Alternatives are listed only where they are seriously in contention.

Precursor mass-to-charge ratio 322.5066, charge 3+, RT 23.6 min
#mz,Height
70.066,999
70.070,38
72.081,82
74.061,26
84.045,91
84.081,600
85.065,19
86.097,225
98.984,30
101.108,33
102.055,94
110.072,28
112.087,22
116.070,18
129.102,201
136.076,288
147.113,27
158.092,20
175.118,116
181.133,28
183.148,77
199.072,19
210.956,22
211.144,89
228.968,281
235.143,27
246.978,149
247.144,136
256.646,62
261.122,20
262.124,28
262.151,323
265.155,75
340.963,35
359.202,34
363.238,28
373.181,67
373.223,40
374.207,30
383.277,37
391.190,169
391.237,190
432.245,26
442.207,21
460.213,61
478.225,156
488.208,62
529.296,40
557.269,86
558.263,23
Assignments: 70.066 [imm P]; 72.081 [imm V]; 84.045 [imm E-H2O]; 84.081 [imm K-NH3]; 101.108 [a1]; 102.055 [imm E]; 112.087 [imm R-NH3]; 136.076 [imm Y]; 158.092 [y1-NH3]; 175.118 [y1]; 211.144 [b2-NH3]; 261.122 [int. YP]; 262.151 [y2]; 363.238 [a3]; 373.181 [y3-H2O]; 373.223 [b3-H2O]; 374.207 [b3-NH3]; 391.190 [y3]; 391.237 [b3]; 460.213 [y4-H2O]; 478.225 [y4]; 557.269 [y5-H2O]
Assignment: KVYPSESR
Confidence: confident, 99%
Other candidates: nothing close
Mods: none
Chemical formula: C42H68N12O14
Backbone bonds with an ion: 5 of 7
Protein's organism: Saccharomyces cerevisiae
Neutral mass: 964.498 Da

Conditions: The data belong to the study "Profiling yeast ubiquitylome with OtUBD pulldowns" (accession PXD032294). Organism: Saccharomyces cerevisiae. Sample conditions: material: whole cell lysate, affinity pulldown eluate; medium: YPD; time: mid-exponential phase. Proteins were digested with trypsin. MS instrument: Q Exactive.